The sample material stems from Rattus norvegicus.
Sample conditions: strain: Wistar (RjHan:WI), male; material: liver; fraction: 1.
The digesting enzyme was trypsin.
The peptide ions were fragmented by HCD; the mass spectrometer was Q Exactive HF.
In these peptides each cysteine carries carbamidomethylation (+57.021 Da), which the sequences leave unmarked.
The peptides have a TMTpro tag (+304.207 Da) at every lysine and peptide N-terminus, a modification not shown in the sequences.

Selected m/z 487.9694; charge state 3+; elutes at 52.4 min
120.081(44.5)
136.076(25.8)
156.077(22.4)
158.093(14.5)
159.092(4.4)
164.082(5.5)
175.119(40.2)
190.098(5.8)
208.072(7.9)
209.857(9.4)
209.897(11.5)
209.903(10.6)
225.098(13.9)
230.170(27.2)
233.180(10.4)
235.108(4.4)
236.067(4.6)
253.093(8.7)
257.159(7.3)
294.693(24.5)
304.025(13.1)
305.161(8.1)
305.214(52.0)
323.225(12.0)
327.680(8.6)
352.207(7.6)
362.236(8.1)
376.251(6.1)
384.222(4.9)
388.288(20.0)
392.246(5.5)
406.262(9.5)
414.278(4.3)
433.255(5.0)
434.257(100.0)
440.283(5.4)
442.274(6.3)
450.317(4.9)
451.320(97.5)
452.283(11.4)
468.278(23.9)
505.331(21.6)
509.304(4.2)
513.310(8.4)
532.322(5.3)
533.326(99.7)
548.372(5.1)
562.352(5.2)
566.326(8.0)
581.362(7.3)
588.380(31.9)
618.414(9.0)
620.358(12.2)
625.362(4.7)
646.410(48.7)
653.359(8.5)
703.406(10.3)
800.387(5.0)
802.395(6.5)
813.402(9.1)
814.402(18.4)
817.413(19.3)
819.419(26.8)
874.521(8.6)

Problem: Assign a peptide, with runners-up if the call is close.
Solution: EVLLN[Deamidated]HK, secure

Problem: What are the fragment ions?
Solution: {"int. N[Deamidated]H-CO": 225.098, "int. N[Deamidated]H": 253.093, "y2++": 294.693, "tag ion": 305.214, "y3++": 352.207, "a1": 406.262, "b1": 434.257, "y1": 451.320, "a2": 505.331, "b2": 533.326, "y2": 588.380, "a3": 618.414, "b3": 646.410, "y3": 703.406, "b5": 874.521}

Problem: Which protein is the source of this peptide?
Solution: Cytochrome P450 2E1 (Cyp2e1, P05182), residues 88 to 94.